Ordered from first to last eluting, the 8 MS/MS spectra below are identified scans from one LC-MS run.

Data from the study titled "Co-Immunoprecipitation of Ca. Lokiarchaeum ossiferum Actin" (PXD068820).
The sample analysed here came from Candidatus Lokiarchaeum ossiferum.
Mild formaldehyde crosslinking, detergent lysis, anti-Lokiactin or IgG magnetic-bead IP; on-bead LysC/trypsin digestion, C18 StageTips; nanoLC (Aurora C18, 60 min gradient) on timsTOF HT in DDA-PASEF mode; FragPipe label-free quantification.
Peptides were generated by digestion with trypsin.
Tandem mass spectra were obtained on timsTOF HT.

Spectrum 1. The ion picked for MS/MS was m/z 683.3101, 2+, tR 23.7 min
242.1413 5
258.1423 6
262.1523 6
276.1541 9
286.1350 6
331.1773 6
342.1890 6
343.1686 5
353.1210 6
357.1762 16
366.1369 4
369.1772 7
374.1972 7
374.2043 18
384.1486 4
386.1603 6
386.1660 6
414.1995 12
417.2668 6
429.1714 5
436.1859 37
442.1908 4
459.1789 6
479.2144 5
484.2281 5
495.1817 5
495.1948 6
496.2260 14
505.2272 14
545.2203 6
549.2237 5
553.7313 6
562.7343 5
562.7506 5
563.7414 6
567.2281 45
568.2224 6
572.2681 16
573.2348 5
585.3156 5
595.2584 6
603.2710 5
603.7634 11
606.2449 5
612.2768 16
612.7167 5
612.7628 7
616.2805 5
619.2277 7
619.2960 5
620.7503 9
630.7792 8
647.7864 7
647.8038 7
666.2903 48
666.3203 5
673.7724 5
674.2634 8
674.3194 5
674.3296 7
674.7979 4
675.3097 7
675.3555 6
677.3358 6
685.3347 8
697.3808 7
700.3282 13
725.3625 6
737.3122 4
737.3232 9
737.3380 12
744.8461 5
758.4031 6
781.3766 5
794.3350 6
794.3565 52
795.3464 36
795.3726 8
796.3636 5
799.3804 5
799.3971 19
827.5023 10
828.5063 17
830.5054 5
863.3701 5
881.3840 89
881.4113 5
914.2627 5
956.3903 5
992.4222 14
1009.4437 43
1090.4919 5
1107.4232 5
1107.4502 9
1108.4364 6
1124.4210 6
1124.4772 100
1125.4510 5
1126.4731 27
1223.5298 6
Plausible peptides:
* AAVDQSGAVMC[Carbamidomethyl]EK (confident)
Fragment ions: y10 = 1124.4772, y8 = 881.3840, y7 = 794.3565, y5 = 666.2903, y4 = 567.2281, y9 = 1009.4437, y3 = 436.1859, b9 = 799.3971, b4 = 357.1762, b6 = 572.2681, y11^2 = 612.2768, y9^2 = 505.2272, y9-NH3 = 992.4222, y9-H2O^2 = 496.2260, b8 = 700.3282, internal AVDQ = 414.1995, y6 = 737.3380, y11-NH3^2 = 603.7634, y2 = 276.1541, y10-NH3 = 1107.4502, y12^2 = 647.7864, y10-H2O^2 = 553.7313, y11 = 1223.5298, y2-H2O = 258.1423, y8-H2O = 863.3701, y10^2 = 562.7343, y4-H2O = 549.2237, b9-H2O = 781.3766, y11-H2O^2 = 603.2710, prec-NH3^2 = 674.7979

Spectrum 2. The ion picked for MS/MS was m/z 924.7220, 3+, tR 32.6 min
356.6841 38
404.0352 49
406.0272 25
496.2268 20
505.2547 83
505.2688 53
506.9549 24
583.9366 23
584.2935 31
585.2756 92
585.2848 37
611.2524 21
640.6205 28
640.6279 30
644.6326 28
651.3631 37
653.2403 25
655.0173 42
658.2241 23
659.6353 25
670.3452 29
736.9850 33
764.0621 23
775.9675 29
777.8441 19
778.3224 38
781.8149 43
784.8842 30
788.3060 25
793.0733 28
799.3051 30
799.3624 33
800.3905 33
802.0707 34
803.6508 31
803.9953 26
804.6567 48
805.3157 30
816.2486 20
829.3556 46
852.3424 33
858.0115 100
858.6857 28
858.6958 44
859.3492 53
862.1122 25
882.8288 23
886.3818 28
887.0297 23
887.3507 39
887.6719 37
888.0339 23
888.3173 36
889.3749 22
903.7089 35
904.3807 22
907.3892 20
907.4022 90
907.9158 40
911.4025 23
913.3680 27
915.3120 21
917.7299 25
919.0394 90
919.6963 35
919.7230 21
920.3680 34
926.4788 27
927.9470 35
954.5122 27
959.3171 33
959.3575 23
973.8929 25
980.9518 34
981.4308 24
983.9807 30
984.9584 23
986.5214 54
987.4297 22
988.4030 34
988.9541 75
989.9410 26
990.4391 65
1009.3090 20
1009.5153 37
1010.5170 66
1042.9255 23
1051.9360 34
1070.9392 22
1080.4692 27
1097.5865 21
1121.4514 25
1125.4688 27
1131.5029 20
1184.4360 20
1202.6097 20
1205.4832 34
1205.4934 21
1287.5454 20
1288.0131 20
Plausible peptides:
* LSYC[Carbamidomethyl]M[Oxidation]QC[Carbamidomethyl]GVC[Carbamidomethyl]NDVC[Carbamidomethyl]PISQQHGSR (fairly confident)
Fragment ions: y21^3 = 858.0115, y10^2 = 585.2756, y16^2 = 907.4022, prec-NH3^3 = 919.0394, y9^2 = 505.2688, y14^2 = 829.3556, y6^2 = 356.6841, y9 = 1009.5153, y5 = 584.2935, b6 = 799.3051, b5-H2O = 653.2403, y18-NH3^2 = 1042.9255, b7 = 959.3575, y22^3 = 887.0297, y17^2 = 987.4297

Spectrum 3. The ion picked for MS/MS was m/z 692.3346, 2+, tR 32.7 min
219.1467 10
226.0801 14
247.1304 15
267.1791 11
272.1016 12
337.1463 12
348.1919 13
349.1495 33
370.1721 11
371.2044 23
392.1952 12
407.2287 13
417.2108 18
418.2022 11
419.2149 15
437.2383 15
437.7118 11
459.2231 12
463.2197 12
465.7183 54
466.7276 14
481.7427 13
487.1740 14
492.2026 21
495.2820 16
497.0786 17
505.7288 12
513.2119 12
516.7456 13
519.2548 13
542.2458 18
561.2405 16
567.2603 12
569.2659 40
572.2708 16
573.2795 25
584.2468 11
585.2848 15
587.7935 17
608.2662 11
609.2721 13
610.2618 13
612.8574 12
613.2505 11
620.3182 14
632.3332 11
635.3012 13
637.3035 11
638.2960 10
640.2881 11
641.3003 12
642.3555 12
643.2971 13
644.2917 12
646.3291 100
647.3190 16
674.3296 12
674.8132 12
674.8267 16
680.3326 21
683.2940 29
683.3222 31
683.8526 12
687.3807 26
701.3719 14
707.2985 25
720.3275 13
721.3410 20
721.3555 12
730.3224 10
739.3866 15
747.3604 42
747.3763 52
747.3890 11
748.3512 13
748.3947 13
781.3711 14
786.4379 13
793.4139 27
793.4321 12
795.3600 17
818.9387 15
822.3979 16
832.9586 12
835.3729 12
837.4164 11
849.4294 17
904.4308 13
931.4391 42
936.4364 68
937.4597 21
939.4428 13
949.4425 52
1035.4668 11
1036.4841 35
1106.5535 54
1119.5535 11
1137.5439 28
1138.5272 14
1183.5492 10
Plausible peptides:
* NYAVSQIDTMNK (fairly confident)
Fragment ions: y8 = 936.4364, y10 = 1106.5535, b3 = 349.1495, prec-H2O^2 = 683.3222, y7 = 849.4294, y11^2 = 635.3012, y6 = 721.3555, y3 = 392.1952, y5 = 608.2662

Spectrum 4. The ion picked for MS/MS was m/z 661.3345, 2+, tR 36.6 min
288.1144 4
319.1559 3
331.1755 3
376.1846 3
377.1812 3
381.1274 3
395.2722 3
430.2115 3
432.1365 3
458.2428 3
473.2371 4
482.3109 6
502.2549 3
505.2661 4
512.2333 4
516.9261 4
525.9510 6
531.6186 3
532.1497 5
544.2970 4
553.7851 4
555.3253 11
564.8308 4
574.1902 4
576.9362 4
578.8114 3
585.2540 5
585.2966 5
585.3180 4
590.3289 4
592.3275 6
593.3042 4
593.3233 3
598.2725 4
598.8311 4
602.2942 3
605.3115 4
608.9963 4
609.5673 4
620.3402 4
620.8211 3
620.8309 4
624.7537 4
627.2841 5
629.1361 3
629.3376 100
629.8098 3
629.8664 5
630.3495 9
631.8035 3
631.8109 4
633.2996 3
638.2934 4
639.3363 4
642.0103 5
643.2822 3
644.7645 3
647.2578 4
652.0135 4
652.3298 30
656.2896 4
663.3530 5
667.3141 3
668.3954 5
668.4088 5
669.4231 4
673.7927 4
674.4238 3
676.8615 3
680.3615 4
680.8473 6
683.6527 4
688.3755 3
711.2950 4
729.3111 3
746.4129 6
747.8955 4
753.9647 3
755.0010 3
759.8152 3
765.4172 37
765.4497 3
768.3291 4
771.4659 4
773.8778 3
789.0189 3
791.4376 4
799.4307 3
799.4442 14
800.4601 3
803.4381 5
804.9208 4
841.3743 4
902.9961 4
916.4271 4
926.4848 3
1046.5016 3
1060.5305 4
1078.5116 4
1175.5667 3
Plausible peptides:
* RAVLDLMM[Oxidation]GGDK (fairly confident)
Fragment ions: prec-CH4SO^2 = 629.3376, prec-H2O^2 = 652.3298, b7 = 799.4442, b5 = 555.3253, b6 = 668.4088, b10 = 1060.5305, y4 = 376.1846, b9^2 = 502.2549, y3 = 319.1559, b11 = 1175.5667

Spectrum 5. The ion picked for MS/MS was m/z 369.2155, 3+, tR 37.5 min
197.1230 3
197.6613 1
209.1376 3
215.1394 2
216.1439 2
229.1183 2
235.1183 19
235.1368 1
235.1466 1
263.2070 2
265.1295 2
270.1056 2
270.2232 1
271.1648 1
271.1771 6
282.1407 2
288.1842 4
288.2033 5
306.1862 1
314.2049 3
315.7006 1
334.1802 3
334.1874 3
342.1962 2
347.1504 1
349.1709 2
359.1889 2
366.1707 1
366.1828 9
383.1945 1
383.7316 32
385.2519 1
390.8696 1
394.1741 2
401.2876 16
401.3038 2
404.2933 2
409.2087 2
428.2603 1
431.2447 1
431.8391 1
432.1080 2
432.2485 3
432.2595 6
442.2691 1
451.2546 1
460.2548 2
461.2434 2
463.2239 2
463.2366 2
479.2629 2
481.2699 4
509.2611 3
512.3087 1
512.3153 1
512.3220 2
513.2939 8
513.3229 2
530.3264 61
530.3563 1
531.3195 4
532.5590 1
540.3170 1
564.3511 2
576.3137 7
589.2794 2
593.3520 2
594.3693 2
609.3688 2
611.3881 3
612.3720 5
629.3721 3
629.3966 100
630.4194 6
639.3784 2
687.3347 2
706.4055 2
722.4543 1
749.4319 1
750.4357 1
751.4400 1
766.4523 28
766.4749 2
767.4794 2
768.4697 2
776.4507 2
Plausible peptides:
* EIPHVEIIR (confident)
Fragment ions: y5 = 629.3966, y4 = 530.3264, y6^2 = 383.7316, y6 = 766.4523, internal PH = 235.1183, y3 = 401.2876, b5 = 576.3137, y7^2 = 432.2595, y2-NH3 = 271.1771, y2 = 288.2033, y5-NH3 = 612.3720, y5-H2O = 611.3881, internal PHV = 334.1874, internal VE = 229.1183, a2 = 215.1394, internal HVEI = 479.2629, y4-H2O = 512.3220, y6-NH3 = 749.4319

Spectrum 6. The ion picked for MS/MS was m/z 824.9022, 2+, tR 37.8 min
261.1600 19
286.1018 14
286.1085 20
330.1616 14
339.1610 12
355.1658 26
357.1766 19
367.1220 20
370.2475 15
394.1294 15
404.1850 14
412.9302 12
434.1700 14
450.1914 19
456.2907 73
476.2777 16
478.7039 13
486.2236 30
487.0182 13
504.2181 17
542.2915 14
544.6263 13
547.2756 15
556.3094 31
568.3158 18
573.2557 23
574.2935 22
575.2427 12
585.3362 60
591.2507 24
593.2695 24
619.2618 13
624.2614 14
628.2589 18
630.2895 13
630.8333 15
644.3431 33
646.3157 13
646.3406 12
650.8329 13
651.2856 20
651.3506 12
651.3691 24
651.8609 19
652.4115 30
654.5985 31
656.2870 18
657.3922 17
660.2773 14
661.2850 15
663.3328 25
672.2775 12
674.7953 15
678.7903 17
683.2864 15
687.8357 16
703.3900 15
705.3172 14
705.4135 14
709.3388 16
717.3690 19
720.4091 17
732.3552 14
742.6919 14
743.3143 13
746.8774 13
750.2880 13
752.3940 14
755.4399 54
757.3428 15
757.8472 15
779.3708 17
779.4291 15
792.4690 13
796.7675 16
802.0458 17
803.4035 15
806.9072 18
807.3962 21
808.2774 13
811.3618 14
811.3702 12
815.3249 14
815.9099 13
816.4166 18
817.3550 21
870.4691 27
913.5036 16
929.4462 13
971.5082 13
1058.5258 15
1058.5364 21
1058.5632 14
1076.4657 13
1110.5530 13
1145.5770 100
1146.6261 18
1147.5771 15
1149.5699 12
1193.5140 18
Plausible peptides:
* DTSSISSTDGLEPIAR (fairly confident)
Fragment ions: y11 = 1145.5770, y4 = 456.2907, y5 = 585.3362, y7 = 755.4399, b5-H2O = 486.2236, y8 = 870.4691, b6 = 591.2507, b6-H2O = 573.2557, y10 = 1058.5364, y5-NH3 = 568.3158, b12 = 1193.5140, prec-H2O^2 isotope = 816.4166, b7-H2O = 660.2773, b3-H2O = 286.1018, prec-H2O^2 = 815.9099, y9 = 971.5082

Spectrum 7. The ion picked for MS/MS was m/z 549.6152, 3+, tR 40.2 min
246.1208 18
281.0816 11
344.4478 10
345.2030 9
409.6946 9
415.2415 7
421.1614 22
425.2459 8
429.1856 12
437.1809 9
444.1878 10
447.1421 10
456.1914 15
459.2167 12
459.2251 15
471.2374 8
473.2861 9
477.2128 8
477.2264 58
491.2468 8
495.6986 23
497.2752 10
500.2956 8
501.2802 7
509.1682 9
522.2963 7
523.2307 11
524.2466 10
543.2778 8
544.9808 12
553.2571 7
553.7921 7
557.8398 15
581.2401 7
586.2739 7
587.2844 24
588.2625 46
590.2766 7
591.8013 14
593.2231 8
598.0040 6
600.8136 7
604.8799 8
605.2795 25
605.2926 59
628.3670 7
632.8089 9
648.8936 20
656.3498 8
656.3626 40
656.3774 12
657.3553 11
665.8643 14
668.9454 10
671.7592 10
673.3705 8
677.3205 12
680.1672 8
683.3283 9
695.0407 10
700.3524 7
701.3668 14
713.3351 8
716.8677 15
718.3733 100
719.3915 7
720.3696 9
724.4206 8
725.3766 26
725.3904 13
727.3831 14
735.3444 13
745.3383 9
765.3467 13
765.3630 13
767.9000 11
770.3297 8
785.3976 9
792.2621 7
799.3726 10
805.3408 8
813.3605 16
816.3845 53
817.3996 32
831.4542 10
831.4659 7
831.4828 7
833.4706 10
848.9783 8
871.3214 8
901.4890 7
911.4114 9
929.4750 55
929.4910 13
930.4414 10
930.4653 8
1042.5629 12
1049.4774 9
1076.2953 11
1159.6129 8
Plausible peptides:
* KGELDIC[Carbamidomethyl]IIQGSEGK (fairly confident)
Fragment ions: y7 = 718.3733, y6 = 605.2926, y5 = 477.2264, b8 = 929.4750, b7 = 816.3845, y6-NH3 = 588.2625, b6 = 656.3626, y6-H2O = 587.2844, y5-H2O = 459.2167, b9 = 1042.5629, b7-NH3 = 799.3726, y8 = 831.4542, b5 = 543.2778, y7-H2O = 700.3524, a6 = 628.3670

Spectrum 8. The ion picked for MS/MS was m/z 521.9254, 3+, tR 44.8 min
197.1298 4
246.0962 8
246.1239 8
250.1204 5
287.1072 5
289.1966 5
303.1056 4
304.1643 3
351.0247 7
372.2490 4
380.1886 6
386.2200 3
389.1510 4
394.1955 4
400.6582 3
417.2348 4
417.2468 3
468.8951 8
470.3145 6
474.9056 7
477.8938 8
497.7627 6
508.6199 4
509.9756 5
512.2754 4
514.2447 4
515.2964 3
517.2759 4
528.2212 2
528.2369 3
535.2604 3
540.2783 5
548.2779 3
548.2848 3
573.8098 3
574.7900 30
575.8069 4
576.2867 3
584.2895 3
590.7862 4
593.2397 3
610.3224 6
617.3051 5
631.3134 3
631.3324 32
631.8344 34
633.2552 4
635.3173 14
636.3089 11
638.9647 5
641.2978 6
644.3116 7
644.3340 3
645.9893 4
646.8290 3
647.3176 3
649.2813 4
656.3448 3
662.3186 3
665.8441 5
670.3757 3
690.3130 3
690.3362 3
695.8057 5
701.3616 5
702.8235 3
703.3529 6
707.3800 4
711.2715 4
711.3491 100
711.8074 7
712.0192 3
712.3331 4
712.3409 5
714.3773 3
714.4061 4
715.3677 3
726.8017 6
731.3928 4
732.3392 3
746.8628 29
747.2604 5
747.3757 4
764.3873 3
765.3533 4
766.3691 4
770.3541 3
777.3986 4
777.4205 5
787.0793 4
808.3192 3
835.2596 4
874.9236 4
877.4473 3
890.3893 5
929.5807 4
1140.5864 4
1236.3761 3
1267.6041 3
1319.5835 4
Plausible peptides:
* AAC[Carbamidomethyl]IDRIESMIER (confident)
Fragment ions: y11^2 = 711.3491, y10^2 isotope = 631.8344, y10^2 = 631.3324, y9^2 = 574.7900, y12^2 = 746.8628, y5 = 635.3173, y5-H2O = 617.3051, y8^2 = 517.2759, internal C[Carbamidomethyl]ID = 389.1510, y2 = 304.1643, y11-NH3^2 = 702.8235, y3 = 417.2468, y4 = 548.2848, y7 = 877.4473